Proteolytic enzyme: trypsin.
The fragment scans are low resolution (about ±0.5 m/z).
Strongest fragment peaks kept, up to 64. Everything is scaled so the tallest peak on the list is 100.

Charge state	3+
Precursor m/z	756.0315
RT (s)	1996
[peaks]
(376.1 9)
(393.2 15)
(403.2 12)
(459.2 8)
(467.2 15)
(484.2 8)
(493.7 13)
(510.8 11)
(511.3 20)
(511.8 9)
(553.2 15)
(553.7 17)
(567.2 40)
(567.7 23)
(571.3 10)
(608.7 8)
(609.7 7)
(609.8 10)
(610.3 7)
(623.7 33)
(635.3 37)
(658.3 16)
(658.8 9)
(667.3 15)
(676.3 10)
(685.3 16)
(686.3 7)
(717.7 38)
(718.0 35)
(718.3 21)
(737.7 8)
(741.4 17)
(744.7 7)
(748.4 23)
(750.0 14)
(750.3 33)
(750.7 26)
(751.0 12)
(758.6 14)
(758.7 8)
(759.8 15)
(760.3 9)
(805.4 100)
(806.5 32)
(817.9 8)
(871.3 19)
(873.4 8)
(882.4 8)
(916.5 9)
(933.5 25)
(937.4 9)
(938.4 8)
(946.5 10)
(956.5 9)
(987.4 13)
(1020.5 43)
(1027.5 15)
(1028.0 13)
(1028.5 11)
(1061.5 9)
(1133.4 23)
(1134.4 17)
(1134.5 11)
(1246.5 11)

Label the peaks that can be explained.
376.1 b3, 393.2 y3, 403.2 y6^2+, 467.2 y7^2+, 510.8 y8^2+, 567.2 b9^2+ or y9^2+, 623.7 b10^2+, 635.3 y4, 658.3 b11-18^2+, 667.3 b11^2+, 717.7 y17^3+, 748.4 y5, 750.3 precursor-18^3+, 759.8 b13^2+, 805.4 y6, 806.5 y6 isotope, 817.9 y13^2+, 871.3 b7, 882.4 y14^2+, 916.5 y7-17, 933.5 y7, 1020.5 y8, 1027.5 y16^2+, 1133.4 b9, 1134.4 b9 isotope, 1246.5 b10

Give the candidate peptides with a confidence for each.
DPYQEHTDFLSQGLK[GG]M[Oxidation]VK
Confidence: 0.99

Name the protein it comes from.
Small ribosomal subunit protein uS5 (A0A7L5NZR6), residues 239 to 256.

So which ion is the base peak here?
At m/z 805.4 the ion is y6, which denotes the last 6 residues (GLKMVK), charge 1+.

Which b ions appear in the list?
b3, b7, b9, b10, b11 and b13.